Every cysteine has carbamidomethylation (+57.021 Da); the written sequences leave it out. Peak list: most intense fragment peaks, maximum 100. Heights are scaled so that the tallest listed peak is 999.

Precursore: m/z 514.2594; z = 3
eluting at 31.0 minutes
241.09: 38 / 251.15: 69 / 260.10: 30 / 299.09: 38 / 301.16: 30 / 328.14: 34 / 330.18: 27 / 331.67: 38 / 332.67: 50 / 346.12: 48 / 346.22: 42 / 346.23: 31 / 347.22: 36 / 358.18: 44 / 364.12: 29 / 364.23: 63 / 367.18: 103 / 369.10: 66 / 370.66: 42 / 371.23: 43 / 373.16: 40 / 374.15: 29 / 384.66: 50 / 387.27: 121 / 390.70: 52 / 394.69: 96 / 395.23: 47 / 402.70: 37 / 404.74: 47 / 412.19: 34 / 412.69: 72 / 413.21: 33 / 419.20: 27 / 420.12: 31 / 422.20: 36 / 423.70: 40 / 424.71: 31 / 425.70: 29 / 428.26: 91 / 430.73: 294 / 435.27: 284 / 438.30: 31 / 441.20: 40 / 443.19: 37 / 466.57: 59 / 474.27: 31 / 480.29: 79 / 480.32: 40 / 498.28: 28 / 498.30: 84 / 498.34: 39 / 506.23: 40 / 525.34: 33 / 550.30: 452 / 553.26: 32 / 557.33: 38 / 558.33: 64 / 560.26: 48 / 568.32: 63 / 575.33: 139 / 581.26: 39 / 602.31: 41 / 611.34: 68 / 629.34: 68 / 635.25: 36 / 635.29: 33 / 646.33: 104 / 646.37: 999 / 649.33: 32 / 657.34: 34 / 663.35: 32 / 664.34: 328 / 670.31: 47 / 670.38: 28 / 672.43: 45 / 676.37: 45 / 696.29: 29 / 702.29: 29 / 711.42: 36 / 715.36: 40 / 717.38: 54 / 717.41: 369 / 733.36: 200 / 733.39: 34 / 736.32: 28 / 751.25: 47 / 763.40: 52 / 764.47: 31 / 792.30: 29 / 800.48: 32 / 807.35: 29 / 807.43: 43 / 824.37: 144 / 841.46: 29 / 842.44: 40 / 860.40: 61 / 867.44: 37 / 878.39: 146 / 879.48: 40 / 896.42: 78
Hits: {"HILADNCAMQLVR": 0.99}
Modifications: only the fixed ones
Formula: C64H109N21O19S2
Calculated monoisotopic mass: 1539.7650 Da
Precursor error: -5.6 ppm
Explained intensity: 47%
Backbone bonds with an ion: 8 of 12
Source protein: 3-isopropylmalate dehydrogenase (leuB, Q9ABN3)
Protein positions: 216-228
Peak assignments:
| m/z | ion |
|---|---|
| 251.15 | b2 |
| 332.67 | b6^2 |
| 346.12 | int(NCA) |
| 346.22 | b3-18 |
| 364.23 | b3 |
| 387.27 | y3 |
| 412.69 | b7^2 |
| 435.27 | b4 |
| 498.30 | y4-17 |
| 550.30 | b5 |
| 629.34 | y5-17 |
| 646.33 | b6-18 |
| 646.37 | y5 |
| 664.34 | b6 |
| 717.41 | y6 |
| 807.35 | b7-17 |
| 824.37 | b7 |
| 860.40 | y7-17 |
| 878.39 | b8-17 |

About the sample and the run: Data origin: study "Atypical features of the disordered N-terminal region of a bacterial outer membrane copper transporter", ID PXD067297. The sample material stems from Caulobacter vibrioides NA1000. Recorded for this sample: strain: NA1000; medium: PYE. Protein digestion was performed with trypsin. Acquired on timsTOF Pro.